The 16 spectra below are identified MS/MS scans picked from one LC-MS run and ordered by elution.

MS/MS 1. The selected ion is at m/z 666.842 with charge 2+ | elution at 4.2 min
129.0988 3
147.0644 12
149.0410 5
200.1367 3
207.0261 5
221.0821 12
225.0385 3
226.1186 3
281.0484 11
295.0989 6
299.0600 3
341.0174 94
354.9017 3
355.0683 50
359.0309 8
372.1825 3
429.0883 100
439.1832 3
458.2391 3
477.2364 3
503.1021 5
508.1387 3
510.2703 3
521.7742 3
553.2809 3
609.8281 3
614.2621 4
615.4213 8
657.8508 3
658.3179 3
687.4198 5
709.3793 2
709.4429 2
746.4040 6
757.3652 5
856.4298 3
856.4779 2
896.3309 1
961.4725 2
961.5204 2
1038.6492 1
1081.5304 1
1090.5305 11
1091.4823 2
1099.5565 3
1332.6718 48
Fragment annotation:
m/z 1332.6718: prec
m/z 1090.5305: y10
m/z 746.4040: y7
m/z 1099.5565: b10
m/z 226.1186: b2-NH3
m/z 372.1825: b3
m/z 477.2364: y4
m/z 609.8281: y11²⁺
m/z 658.3179: b6
m/z 1081.5304: b10-H2O
Best hit: NKENTAVVENSK
Est. probability: 0.90
Modifications: none | Monoisotopic mass: 1331.6681 Da

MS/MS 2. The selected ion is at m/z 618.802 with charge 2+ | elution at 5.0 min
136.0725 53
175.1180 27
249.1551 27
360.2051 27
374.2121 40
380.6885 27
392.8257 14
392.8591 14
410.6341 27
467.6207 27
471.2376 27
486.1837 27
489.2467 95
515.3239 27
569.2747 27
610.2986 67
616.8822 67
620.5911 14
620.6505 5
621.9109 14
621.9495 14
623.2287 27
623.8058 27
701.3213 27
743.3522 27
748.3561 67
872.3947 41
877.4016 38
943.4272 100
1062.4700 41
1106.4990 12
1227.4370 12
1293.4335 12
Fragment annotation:
m/z 943.4272: y8-NH3
m/z 489.2467: y4
m/z 748.3561: b6
m/z 610.2986: prec-NH3²⁺
m/z 872.3947: y7-NH3
m/z 1062.4700: b9
m/z 877.4016: b7
m/z 249.1551: a2
m/z 360.2051: y3
m/z 471.2376: y4-H2O
m/z 743.3522: y6-NH3
m/z 175.1180: y1
m/z 380.6885: y6²⁺
m/z 1106.4990: y9-NH3
Best hit: LYAERDENAR
Est. probability: 0.90
Modifications: none | Monoisotopic mass: 1235.5895 Da

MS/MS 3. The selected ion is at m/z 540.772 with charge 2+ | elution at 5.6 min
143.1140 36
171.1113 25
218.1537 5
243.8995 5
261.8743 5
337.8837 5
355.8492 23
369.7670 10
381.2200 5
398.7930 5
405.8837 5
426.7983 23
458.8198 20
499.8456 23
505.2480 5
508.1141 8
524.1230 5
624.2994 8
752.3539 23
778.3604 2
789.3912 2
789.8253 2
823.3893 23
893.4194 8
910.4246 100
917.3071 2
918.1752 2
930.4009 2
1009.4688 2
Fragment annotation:
m/z 910.4246: y8
m/z 171.1113: b2
m/z 752.3539: y6
m/z 823.3893: y7
m/z 624.2994: y5
m/z 218.1537: y2
m/z 381.2200: y3
m/z 505.2480: y9²⁺
Best hit: AVSAQDQYAK
Est. probability: 0.99
Modifications: none | Monoisotopic mass: 1079.5247 Da

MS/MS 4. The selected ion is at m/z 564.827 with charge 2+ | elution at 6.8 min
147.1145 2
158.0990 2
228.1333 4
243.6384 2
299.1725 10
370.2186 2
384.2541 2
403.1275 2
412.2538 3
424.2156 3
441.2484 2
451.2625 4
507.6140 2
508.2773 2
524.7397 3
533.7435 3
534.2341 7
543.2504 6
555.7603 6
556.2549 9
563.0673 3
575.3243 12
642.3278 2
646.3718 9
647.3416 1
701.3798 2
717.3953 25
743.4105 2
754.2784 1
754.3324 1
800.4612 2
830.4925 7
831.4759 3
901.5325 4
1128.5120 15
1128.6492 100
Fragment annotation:
m/z 1128.6492: prec
m/z 717.3953: y7
m/z 575.3243: y5
m/z 299.1725: b3
m/z 646.3718: y6
m/z 830.4925: y8
m/z 228.1333: b2
m/z 451.2625: y9²⁺
m/z 901.5325: y9
m/z 412.2538: b4
m/z 147.1145: y1
m/z 508.2773: y10²⁺
Best hit: LNALAAGTNRK
Est. probability: 0.99
Modifications: none | Monoisotopic mass: 1127.6411 Da

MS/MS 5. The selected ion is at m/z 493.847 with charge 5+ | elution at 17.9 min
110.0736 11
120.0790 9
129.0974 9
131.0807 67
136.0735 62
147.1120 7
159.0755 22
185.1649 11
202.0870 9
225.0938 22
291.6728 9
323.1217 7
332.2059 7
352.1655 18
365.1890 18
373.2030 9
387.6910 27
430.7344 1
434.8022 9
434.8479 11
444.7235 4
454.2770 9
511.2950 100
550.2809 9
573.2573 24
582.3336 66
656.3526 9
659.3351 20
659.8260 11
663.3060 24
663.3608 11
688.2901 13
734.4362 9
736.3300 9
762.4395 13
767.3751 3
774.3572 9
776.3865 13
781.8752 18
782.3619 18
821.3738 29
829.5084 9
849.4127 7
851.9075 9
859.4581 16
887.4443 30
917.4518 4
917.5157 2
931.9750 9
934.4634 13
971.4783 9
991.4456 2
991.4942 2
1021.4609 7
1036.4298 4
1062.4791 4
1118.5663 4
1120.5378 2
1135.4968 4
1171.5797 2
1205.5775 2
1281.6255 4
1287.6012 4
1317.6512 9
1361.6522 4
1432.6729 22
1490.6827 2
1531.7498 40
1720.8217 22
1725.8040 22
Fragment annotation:
m/z 511.2950: y5
m/z 131.0807: a2
m/z 582.3336: y6
m/z 136.0735: immonium Y
m/z 1531.7498: y14
m/z 821.3738: b8
m/z 159.0755: b2
m/z 1432.6729: y13
m/z 1720.8217: b16
m/z 659.3351: y12²⁺
m/z 934.4634: b9
m/z 110.0736: immonium H
m/z 120.0790: immonium F
m/z 291.6728: y6²⁺
m/z 373.2030: y7²⁺
m/z 454.2770: y4
m/z 851.9075: b16-H2O²⁺
m/z 931.9750: y17²⁺
m/z 1317.6512: y12
m/z 147.1120: y1
m/z 917.4518: b9-NH3
m/z 1062.4791: y10
Best hit: SASNDKFAIVDVRDSDYAGGHIK
Est. probability: 0.99
Modifications: none | Monoisotopic mass: 2464.1983 Da

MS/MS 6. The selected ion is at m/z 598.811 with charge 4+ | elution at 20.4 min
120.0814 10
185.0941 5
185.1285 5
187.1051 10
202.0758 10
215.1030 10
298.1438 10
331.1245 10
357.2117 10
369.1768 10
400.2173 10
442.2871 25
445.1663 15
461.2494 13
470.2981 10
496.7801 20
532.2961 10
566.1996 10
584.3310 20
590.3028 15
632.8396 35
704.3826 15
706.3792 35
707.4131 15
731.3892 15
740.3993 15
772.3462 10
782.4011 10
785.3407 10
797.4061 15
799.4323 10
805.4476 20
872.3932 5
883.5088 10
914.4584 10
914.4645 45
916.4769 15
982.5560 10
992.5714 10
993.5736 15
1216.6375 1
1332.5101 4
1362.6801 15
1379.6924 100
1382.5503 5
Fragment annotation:
m/z 1379.6924: y14
m/z 632.8396: y13²⁺
m/z 496.7801: y10²⁺
m/z 584.3310: b5
m/z 445.1663: int(NSQD)
m/z 731.3892: y15-NH3²⁺
m/z 797.4061: y16²⁺
m/z 1362.6801: y14-NH3
m/z 461.2494: y5
m/z 914.4584: b8
m/z 799.4323: b7
m/z 215.1030: int(DV)
m/z 331.1245: int(SQD)
m/z 357.2117: b3
m/z 400.2173: b7²⁺
m/z 470.2981: b4
m/z 782.4011: b7-NH3
m/z 992.5714: y10
m/z 185.1285: int(LA)
Best hit: KLDINSQDVDGNTPLHLAASAGR
Est. probability: 0.90
Modifications: none | Monoisotopic mass: 2391.2142 Da

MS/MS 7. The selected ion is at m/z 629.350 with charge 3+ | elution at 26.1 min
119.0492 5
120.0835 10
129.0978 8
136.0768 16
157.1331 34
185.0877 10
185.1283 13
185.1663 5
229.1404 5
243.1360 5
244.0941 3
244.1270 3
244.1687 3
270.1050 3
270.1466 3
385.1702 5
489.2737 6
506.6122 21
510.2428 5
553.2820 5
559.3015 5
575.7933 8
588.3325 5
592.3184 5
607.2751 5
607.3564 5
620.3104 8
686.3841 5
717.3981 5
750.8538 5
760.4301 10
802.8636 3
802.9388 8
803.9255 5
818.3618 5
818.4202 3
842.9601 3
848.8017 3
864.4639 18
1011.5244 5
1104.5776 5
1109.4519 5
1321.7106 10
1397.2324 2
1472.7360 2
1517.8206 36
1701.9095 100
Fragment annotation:
m/z 1701.9095: y15
m/z 1517.8206: y13
m/z 157.1331: a2
m/z 864.4639: y7
m/z 185.1283: b2
m/z 120.0835: immonium F
m/z 1321.7106: y11
m/z 802.9388: y14²⁺
m/z 489.2737: y4
m/z 717.3981: y6
m/z 1104.5776: y9-NH3
m/z 842.9601: y15-NH3²⁺
Best hit: ALPSPVTVEKFEVSINR
Est. probability: 0.90
Modifications: none | Monoisotopic mass: 1885.0309 Da

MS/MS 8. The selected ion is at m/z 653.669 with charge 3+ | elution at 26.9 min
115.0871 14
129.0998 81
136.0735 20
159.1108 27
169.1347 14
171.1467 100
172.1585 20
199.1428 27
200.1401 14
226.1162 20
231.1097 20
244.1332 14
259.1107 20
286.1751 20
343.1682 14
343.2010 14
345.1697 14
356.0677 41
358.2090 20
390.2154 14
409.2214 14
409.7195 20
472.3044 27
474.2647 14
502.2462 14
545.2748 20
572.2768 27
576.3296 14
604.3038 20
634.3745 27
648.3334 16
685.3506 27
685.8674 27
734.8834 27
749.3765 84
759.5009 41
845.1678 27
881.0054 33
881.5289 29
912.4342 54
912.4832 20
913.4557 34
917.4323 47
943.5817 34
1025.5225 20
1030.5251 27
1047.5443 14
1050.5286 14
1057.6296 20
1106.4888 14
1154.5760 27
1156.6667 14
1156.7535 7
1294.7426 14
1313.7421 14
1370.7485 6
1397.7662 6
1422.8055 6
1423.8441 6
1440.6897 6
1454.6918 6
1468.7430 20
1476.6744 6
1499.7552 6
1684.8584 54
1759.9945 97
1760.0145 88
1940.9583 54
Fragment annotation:
m/z 749.3765: y6
m/z 129.0998: y1-H2O
m/z 912.4342: y7
m/z 917.4323: b8-NH3
m/z 1154.5760: y9
m/z 572.2768: b5-H2O
m/z 685.3506: y11²⁺
m/z 734.8834: y12²⁺
m/z 1030.5251: b9-NH3
m/z 1025.5225: y8
m/z 136.0735: immonium Y
m/z 259.1107: b2-NH3
m/z 358.2090: y3
m/z 1468.7430: y12
m/z 1047.5443: b9
Best hit: QFSQVSKELYDYINPK
Est. probability: 0.90
Modifications: none | Monoisotopic mass: 1957.9785 Da

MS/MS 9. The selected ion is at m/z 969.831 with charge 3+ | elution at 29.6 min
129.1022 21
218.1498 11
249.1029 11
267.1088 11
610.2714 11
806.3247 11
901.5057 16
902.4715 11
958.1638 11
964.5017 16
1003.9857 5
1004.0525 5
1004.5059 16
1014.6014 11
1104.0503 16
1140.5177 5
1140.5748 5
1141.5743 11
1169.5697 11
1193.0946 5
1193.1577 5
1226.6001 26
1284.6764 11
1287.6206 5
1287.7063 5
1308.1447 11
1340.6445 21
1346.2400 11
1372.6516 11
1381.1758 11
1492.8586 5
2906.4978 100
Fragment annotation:
m/z 1226.6001: y23²⁺
m/z 129.1022: y1-H2O
m/z 1340.6445: y25²⁺
m/z 1104.0503: y21²⁺
m/z 218.1498: y2
m/z 1014.6014: y9
m/z 1169.5697: y22²⁺
m/z 1372.6516: b26-NH3²⁺
m/z 1381.1758: b26²⁺
m/z 1003.9857: y19²⁺
m/z 1287.6206: b24-NH3²⁺
Best hit: KVLDNMSIGTSLFDEDGAKNVENLVAK
Est. probability: 0.90
Modifications: none | Monoisotopic mass: 2906.4695 Da

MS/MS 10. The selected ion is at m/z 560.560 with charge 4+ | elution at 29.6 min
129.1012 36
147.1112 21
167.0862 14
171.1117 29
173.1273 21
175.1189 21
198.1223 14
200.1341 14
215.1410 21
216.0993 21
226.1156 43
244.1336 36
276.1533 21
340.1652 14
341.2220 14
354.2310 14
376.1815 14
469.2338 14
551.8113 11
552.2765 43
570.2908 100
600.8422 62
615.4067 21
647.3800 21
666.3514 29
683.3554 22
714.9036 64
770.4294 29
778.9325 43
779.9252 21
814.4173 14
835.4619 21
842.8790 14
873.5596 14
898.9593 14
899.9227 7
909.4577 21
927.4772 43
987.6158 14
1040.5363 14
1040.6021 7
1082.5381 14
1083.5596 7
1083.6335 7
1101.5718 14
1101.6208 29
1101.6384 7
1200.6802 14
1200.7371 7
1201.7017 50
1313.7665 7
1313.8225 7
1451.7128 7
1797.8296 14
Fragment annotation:
m/z 570.2908: b5
m/z 600.8422: y10²⁺
m/z 552.2765: b5-H2O
m/z 226.1156: b2-H2O
m/z 778.9325: y13²⁺
m/z 129.1012: y1-H2O
m/z 244.1336: b2
m/z 666.3514: b6-NH3
m/z 770.4294: y13-NH3²⁺
m/z 1101.6208: y9
m/z 147.1112: y1
m/z 276.1533: y2
m/z 615.4067: y5
m/z 835.4619: y14²⁺
m/z 469.2338: b4
m/z 1200.6802: y10
m/z 1313.7665: y11
Best hit: DKPQTLENLVNDEKLILEK
Est. probability: 0.99
Modifications: none | Monoisotopic mass: 2238.2107 Da

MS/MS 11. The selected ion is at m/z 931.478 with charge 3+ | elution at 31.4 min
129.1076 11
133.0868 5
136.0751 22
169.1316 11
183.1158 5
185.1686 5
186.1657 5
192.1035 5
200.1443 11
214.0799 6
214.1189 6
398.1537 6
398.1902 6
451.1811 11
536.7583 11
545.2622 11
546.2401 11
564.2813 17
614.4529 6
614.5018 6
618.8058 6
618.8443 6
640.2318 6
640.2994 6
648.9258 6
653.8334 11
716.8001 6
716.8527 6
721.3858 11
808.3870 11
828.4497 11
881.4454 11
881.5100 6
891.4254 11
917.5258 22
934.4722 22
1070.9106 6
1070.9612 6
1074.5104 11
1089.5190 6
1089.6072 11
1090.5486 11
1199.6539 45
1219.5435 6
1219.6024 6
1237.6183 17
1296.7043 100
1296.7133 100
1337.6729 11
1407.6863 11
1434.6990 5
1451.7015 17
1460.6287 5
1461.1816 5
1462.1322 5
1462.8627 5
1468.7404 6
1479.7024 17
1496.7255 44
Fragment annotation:
m/z 1296.7043: y12
m/z 1199.6539: y11
m/z 1496.7255: b12
m/z 136.0751: immonium Y
m/z 917.5258: y8
m/z 1479.7024: b12-NH3
m/z 451.1811: b4
m/z 536.7583: b9-NH3²⁺
m/z 545.2622: b9²⁺
m/z 721.3858: y6
m/z 881.4454: b15²⁺
m/z 618.8058: b10²⁺
m/z 1089.5190: b9
m/z 1219.6024: b10-NH3
Best hit: YTADLKPWNFPYPPANPVAAQIYR
Est. probability: 0.90
Modifications: none | Monoisotopic mass: 2791.4122 Da

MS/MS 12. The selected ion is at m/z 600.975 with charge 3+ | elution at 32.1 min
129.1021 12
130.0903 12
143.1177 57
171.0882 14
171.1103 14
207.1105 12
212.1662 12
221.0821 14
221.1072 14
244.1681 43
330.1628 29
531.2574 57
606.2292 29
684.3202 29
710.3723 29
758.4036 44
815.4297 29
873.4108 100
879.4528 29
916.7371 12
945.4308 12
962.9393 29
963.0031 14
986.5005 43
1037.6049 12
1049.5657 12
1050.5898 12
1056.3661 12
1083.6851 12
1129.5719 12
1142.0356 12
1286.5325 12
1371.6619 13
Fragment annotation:
m/z 873.4108: y7
m/z 143.1177: a2
m/z 531.2574: y4
m/z 758.4036: y6
m/z 986.5005: y8
m/z 330.1628: int(IES)
m/z 684.3202: b7-H2O
m/z 815.4297: b8
m/z 171.1103: b2
Best hit: GIESVTDLIDNINNQR
Est. probability: 0.90
Modifications: none | Monoisotopic mass: 1799.9014 Da

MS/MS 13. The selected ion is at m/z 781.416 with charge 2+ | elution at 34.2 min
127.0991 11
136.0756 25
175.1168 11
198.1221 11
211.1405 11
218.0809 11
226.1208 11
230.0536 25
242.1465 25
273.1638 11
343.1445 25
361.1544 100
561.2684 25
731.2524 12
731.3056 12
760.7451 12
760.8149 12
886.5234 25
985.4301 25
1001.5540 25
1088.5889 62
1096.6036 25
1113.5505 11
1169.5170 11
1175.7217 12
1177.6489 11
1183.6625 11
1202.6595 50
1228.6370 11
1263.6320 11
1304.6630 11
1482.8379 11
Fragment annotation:
m/z 361.1544: b3
m/z 1088.5889: y10
m/z 230.0536: b2-H2O
m/z 343.1445: b3-H2O
m/z 561.2684: b5
m/z 886.5234: y8
m/z 1001.5540: y9
m/z 175.1168: y1
m/z 1183.6625: y11-H2O
Best hit: C[+57.0215]SLISDSGILELVR
Est. probability: 0.90
Modifications: carbamidomethylation on C1 | Monoisotopic mass: 1560.8181 Da

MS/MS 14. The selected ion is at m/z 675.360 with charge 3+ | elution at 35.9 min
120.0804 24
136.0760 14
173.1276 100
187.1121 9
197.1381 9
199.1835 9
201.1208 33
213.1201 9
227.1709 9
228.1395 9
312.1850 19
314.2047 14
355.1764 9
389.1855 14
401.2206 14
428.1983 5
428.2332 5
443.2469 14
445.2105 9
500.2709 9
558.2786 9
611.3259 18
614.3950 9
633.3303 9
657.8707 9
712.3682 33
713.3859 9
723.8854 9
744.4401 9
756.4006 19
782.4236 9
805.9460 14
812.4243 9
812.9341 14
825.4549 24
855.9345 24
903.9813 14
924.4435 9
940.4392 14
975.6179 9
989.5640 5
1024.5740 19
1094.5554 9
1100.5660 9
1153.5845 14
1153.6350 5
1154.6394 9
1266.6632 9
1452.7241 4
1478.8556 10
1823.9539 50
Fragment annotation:
m/z 173.1276: a2
m/z 1823.9539: y16
m/z 201.1208: b2
m/z 712.3682: y6
m/z 825.4549: y7
m/z 855.9345: y15²⁺
m/z 611.3259: y5
m/z 1153.5845: y10
m/z 314.2047: b3
m/z 903.9813: y16-NH3²⁺
m/z 812.4243: y14²⁺
m/z 1266.6632: y11
Best hit: TVLSLDEIEAQLTAIDHR
Est. probability: 0.90
Modifications: none | Monoisotopic mass: 2023.0586 Da

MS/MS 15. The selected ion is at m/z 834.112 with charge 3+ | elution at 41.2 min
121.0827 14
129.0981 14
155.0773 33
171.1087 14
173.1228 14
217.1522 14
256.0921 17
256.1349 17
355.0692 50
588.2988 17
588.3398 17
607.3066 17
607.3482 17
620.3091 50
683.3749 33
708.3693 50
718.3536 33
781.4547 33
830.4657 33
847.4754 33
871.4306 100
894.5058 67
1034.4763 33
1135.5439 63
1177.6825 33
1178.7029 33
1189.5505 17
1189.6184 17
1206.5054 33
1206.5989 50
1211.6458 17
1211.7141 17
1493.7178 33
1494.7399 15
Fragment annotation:
m/z 871.4306: y7
m/z 894.5058: b9
m/z 1135.5439: y9
m/z 708.3693: y6
m/z 1206.5989: y10
m/z 1034.4763: y8
m/z 1177.6825: b12-H2O
m/z 1493.7178: y13
m/z 1189.5505: y10-NH3
Best hit: IHGFLGGVLLTSVATYYTGEFVR
Est. probability: 0.90
Modifications: none | Monoisotopic mass: 2499.3162 Da

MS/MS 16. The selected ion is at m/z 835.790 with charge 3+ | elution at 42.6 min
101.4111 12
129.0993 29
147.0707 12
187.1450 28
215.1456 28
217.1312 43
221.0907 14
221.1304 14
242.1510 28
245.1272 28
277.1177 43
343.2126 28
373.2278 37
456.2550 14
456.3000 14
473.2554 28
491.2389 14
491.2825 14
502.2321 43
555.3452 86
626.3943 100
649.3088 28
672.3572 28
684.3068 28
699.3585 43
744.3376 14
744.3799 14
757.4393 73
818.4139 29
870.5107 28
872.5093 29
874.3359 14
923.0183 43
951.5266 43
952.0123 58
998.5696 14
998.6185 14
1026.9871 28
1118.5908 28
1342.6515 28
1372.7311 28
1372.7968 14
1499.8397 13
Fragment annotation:
m/z 626.3943: y6
m/z 757.4393: y7
m/z 502.2321: int(PFEQ)
m/z 923.0183: y16²⁺
m/z 951.5266: y17²⁺
m/z 818.4139: b14²⁺
m/z 187.1450: a2
m/z 343.2126: y3
m/z 870.5107: y8
m/z 456.3000: y4
m/z 491.2825: y9-NH3²⁺
m/z 744.3799: b7-H2O
m/z 998.5696: y9
m/z 1499.8397: y13
Best hit: ITFELGTPFKPFEQLMAVLPAR
Est. probability: 0.90
Modifications: none | Monoisotopic mass: 2504.3501 Da

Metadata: Experimental condition: organism: Schwanniomyces etchellsii; strain: CECT 11406; material: yeast cells. The protein sample was treated with trypsin for digestion. Analysis was carried out on TripleTOF 6600+.